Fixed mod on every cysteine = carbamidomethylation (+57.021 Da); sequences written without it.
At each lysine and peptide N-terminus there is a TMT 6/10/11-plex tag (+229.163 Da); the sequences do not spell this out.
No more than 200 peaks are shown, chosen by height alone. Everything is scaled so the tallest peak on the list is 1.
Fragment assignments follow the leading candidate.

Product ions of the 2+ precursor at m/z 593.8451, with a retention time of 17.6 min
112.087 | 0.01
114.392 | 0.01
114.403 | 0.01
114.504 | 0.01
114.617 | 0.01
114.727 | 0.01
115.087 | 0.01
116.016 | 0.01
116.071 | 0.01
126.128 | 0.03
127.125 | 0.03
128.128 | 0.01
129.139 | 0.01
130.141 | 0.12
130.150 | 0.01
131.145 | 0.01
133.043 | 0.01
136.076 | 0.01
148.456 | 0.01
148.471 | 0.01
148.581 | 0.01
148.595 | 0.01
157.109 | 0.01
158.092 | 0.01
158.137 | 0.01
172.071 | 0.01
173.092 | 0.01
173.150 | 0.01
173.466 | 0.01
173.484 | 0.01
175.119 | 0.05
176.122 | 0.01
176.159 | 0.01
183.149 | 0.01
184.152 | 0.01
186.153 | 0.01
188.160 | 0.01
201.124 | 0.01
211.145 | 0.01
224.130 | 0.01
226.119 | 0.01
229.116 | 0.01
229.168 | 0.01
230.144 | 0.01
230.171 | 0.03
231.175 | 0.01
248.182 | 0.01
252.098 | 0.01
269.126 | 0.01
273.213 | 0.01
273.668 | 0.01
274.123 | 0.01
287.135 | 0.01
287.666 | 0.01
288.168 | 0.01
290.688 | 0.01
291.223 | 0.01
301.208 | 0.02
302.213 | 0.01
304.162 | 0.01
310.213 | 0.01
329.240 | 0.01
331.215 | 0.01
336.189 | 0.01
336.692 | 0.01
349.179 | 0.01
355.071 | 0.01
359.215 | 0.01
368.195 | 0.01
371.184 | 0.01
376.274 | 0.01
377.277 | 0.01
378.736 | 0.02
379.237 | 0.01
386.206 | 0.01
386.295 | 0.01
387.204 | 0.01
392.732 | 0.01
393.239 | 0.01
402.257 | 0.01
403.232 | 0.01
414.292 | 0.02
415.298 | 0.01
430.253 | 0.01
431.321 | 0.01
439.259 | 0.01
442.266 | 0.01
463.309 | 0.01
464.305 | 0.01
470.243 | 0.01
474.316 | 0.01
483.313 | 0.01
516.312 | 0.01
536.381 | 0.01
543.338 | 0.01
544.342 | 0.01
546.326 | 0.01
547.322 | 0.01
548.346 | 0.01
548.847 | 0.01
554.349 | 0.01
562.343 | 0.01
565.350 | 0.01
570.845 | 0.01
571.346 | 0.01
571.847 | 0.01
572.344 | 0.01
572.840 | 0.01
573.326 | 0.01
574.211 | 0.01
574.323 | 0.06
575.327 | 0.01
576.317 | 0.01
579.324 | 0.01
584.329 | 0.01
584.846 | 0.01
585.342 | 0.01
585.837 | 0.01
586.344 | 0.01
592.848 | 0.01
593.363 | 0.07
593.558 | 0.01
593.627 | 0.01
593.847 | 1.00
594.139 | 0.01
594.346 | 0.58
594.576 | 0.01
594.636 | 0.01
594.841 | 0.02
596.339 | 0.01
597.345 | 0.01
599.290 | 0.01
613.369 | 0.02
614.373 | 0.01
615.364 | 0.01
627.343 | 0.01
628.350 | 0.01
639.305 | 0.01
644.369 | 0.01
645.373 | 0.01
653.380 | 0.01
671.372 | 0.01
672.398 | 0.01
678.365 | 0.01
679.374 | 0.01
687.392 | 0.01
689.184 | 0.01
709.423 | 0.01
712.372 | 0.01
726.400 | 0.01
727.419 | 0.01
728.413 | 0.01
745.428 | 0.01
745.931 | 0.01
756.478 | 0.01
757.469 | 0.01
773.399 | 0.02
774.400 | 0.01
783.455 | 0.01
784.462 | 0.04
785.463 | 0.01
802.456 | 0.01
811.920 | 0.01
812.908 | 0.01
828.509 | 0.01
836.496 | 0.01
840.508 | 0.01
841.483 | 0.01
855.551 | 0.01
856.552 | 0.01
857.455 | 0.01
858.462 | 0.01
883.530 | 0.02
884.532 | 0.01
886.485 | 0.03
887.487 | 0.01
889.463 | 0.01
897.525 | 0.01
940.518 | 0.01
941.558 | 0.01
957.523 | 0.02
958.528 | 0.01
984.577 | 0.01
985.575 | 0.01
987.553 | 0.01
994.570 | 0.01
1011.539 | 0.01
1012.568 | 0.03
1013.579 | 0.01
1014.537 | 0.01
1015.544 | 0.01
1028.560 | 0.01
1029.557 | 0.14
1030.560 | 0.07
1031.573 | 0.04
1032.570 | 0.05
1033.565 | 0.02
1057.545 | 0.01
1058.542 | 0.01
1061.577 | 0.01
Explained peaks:
ion	m/z
y1 +R	175.12
y2 +E	304.16
y3 +V	403.23
y4 +I	516.31
y5 +P	613.37
y6 +C	773.40
y6²⁺	387.20
y7 +L	886.49
b1 +A	301.21
b2 +L	414.29
b3 +C	574.32
b4 +P	671.37
b5 +I	784.46
b6 +V	883.53
b7 +E	1012.57
y1-H2O	157.11
y1-NH3	158.09
y2-NH3	287.14
y3-NH3	386.21
y5-NH3	596.34
b7-H2O	994.57
a1	273.21
a2	386.30
a3	546.33
a7	984.58
precursor-H2O²⁺	584.85
precursor²⁺	593.85
int. PI-CO	183.15
int. PI	211.15
int. LC	274.12
int. PIV	310.21
int. PIVE	439.26
int. CPIV	470.24
immonium R-NH3	112.09
immonium C(cam)	133.04
whole tag	230.17
reporter ion	126.13
reporter ion	127.13
reporter ion	128.13
reporter ion	129.14
reporter ion	130.14
reporter ion	131.15
y1 M+1	176.12
int. PI-CO M+1	184.15
whole tag M+1	231.18
b1 M+1	302.21
b2 M+1	415.30
b3 M+1	575.33
precursor-H2O²⁺ M+1	585.34
precursor²⁺ M+1	594.35
y5-NH3 M+1	597.35
y5 M+1	614.37
y6 M+1	774.40
b5 M+1	785.46
b6 M+1	884.53
y7 M+1	887.49
a7 M+1	985.58
b7 M+1	1013.58
ID: ALCPIVER - confident, 99%
Modifications: only the fixed ones; Mass error: +1.2 ppm; From protein: Small ribosomal subunit protein uS7 domain-containing protein (CHLRE_06g290950v5, A0A2K3DQA6); Position in protein: 53-60; Protein's organism: Chlamydomonas reinhardtii; Measured neutral mass: 1185.676 Da; Order taken from the database: none

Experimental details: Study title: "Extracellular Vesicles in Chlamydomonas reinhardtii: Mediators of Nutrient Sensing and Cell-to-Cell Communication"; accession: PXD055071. Source organism: Chlamydomonas reinhardtii. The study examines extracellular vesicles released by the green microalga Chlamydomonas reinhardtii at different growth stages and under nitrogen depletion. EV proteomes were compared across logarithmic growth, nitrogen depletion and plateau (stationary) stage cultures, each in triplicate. Sample details: material: extracellular vesicles from culture medium. The protein sample was treated with trypsin for digestion. The measurements used Orbitrap Fusion as the mass spectrometer and HCD for fragmentation.